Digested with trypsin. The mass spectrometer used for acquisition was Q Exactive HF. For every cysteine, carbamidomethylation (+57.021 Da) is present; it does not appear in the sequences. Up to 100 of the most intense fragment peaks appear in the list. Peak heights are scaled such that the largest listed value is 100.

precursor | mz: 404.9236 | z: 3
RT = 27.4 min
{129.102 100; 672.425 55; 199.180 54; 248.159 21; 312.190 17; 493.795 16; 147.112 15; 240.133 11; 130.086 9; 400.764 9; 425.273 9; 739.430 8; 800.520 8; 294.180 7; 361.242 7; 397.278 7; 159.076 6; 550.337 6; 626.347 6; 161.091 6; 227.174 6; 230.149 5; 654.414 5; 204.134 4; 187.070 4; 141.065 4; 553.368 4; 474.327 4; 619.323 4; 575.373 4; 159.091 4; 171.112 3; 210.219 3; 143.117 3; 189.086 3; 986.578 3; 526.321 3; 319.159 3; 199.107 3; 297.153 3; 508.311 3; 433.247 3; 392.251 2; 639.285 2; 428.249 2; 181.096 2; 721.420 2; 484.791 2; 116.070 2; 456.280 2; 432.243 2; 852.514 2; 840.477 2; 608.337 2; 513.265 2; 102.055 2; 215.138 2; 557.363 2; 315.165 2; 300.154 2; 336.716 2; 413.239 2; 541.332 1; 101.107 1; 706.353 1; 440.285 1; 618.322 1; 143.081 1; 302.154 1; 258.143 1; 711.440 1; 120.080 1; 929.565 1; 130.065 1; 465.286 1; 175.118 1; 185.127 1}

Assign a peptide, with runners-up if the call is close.
* LIGEKPTLITK, probability 99%

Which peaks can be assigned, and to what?
101.107 [imm(K)], 102.055 [imm(E)], 116.070 [y2-NH3²⁺], 129.102 [y1-H2O], 130.086 [y1-NH3], 143.117 [int. IG-CO], 147.112 [y1], 159.076 [int. GE-CO], 171.112 [int. IG], 181.096 [int. PT-H2O], 187.070 [int. GE], 199.107 [int. PT], 199.180 [a2], 215.138 [int. TL], 227.174 [b2], 230.149 [y2-H2O], 240.133 [int. EK-H2O], 248.159 [y2], 258.143 [int. EK], 294.180 [int. PTL-H2O], 297.153 [int. GEK-H2O], 300.154 [int. IGE], 312.190 [int. PTL], 315.165 [int. GEK], 336.716 [y6²⁺], 361.242 [y3], 392.251 [y7-NH3²⁺], 400.764 [y7²⁺], 413.239 [b4], 425.273 [int. PTLI], 428.249 [int. IGEK], 440.285 [int. KPTL], 456.280 [y8-H2O²⁺], 465.286 [y8²⁺], 474.327 [y4], 484.791 [y9-H2O²⁺], 493.795 [y9²⁺], 526.321 [int. PTLIT], 541.332 [b5], 550.337 [y10²⁺], 557.363 [y5-H2O], 575.373 [y5], 654.414 [y6-H2O], 672.425 [y6], 711.440 [a7], 721.420 [b7-H2O], 739.430 [b7], 800.520 [y7], 852.514 [b8], 929.565 [y8], 986.578 [y9]